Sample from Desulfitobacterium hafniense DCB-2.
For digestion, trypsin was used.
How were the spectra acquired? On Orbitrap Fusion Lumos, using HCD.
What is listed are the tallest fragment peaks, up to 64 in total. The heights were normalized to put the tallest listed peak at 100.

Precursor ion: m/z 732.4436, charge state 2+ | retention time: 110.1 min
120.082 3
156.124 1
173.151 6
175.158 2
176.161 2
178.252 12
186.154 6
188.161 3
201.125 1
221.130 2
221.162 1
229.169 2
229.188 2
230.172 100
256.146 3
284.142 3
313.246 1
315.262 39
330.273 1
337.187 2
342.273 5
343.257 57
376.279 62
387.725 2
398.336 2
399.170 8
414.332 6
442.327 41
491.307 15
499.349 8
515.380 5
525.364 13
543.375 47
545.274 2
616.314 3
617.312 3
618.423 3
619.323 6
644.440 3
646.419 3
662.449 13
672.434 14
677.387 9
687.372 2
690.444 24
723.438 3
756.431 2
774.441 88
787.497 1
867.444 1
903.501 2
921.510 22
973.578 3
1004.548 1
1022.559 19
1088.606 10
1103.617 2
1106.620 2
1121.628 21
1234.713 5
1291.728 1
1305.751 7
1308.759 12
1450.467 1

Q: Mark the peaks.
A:
120.082	imm(F)
201.125	int VT
230.172	intact tag
256.146	int PW-CO
284.142	int PW
315.262	a1
343.257	b1
376.279	y1
387.725	y4^2
399.170	int PWD
414.332	a2
442.327	b2
491.307	y2
515.380	a3
525.364	b3-H2O
543.375	b3
662.449	a4
672.434	b4-H2O
677.387	y3
690.444	b4
723.438	prec-H2O^2
756.431	y4-H2O
774.441	y4
787.497	b5
903.501	y5-H2O
921.510	y5
973.578	b6
1004.548	y6-H2O
1022.559	y6
1088.606	b7
1103.617	y7-H2O
1121.628	y7

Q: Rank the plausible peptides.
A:
#1 (+229.16)-IVTFPWDK(+229.16) (0.99)

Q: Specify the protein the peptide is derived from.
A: nitrite reductase (cytochrome; ammonia-forming) (Dhaf_4234, B8FUH1), residues 207 to 214.

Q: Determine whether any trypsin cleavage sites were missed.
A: There are none.

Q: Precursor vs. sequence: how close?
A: Using the theoretical m/z of 732.4368, one obtains an error of +9.3 ppm.